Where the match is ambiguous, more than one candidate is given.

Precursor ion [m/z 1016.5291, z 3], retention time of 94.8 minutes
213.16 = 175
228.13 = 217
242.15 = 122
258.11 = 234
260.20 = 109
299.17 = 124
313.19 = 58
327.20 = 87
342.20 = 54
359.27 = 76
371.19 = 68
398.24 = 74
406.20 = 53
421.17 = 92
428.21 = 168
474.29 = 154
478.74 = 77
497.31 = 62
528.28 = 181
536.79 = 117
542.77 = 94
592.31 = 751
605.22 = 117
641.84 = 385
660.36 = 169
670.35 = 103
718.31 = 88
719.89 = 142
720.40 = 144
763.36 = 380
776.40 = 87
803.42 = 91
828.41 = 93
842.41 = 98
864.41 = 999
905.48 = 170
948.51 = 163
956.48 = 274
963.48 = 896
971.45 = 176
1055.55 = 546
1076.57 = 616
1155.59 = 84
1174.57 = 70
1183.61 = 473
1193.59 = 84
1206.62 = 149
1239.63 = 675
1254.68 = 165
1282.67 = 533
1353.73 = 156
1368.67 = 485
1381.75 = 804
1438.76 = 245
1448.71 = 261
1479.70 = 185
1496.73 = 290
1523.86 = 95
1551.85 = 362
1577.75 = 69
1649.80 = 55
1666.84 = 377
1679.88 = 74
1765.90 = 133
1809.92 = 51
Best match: VLEDSRQQVQVVGLQEYLVTCADDVIK
ID confidence: 99%
Could also be: none in contention
PTMs: none; Mass error: +0.3 ppm; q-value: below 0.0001; Protein's organism: Mus musculus; Precursor neutral mass: 3046.565 Da; Order taken from the database: V1-L2, D4-Q8, A22-D23, I26-K27
Marked peaks: b2 (213.16), int QV (228.13), int LQ (242.15), int QE (258.11), y2 (260.20), int GLQ (299.17), int VQV (327.20), b3 (342.20), y3 (359.27), int LQE (371.19), int VGLQ (398.24), b7-NH3²⁺ (406.20), int QEY (421.17), int GLQE (428.21), y4 (474.29), b8²⁺ (478.74), b9²⁺ (528.28), b10²⁺ (592.31), b11²⁺ (641.84), y6 (660.36), b13²⁺ (719.89), b13²⁺ iso1 (720.40), y7 (763.36), y8 (864.41), b8 (956.48), y9 (963.48), b9 (1055.55), y10 (1076.57), b10 (1183.61), y11 (1239.63), a11 (1254.68), b11 (1282.67), y12 (1368.67), b12 (1381.75), b13 (1438.76), y13-NH3 (1479.70), y13 (1496.73), a14 (1523.86), b14 (1551.85), y15-NH3 (1649.80), y15 (1666.84), y16 (1765.90)
Likely co-fragmented peptide: KIGYNPDTVAFVPISGWNGDNMLEPSANMPWFKGWK, 4+, precursor 1017.50. Ions: y7 (948.51), y9 (1193.59), b11 (1206.62), y12 (1448.71), y13 (1577.75)

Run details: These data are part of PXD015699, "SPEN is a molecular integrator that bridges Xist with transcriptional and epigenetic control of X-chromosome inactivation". Origin (species): Mus musculus. Sample conditions: material: nuclear extract; extract: GFP-trap immunoprecipitate. The peptides result from digestion with trypsin. Acquired on Q Exactive HF-X with HCD.